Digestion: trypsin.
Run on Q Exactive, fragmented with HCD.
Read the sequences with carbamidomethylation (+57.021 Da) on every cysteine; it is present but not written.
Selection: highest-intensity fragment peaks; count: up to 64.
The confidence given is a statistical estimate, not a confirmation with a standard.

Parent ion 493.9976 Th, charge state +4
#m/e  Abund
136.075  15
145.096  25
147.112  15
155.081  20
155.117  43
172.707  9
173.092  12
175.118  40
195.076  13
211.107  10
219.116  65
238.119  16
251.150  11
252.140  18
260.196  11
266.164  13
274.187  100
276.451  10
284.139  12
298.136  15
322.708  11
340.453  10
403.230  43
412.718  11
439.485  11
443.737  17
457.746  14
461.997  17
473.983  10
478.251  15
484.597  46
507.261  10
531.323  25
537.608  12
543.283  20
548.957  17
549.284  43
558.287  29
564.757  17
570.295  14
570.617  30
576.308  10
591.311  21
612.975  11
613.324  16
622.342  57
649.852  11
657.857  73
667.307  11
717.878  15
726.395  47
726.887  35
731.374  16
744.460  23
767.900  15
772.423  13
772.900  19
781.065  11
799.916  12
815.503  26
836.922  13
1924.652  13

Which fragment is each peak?
175.118 (y(1) +R) | 274.187 (y(2) +V) | 403.230 (y(3) +E) | 531.323 (y(4) +K) | 266.164 (y(4) 2+) | 322.708 (y(5) 2+ +I) | 622.342 (y(10) 2+) | 657.857 (y(11) 2+ +A) | 726.395 (y(12) 2+ +H) | 484.597 (y(12) 3+) | 799.916 (y(13) 2+ +M(+15.99)) | 717.878 (y(12)-NH3 2+) | 219.116 (a(2))

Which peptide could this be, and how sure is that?
M(+15.99)VQM(+15.99)HANAREEIKEVR, near certain

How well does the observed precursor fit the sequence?
The error is -0.3 ppm, given a calculated m/z of 493.9977.

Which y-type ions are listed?
y1, y2, y3, y4, y5, y10, y11, y12 and y13.

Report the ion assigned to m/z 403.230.
mz=403.230; ion=y(3); description=the last 3 residues (EVR), charge 1+

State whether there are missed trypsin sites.
2 skipped, after R9 and K13.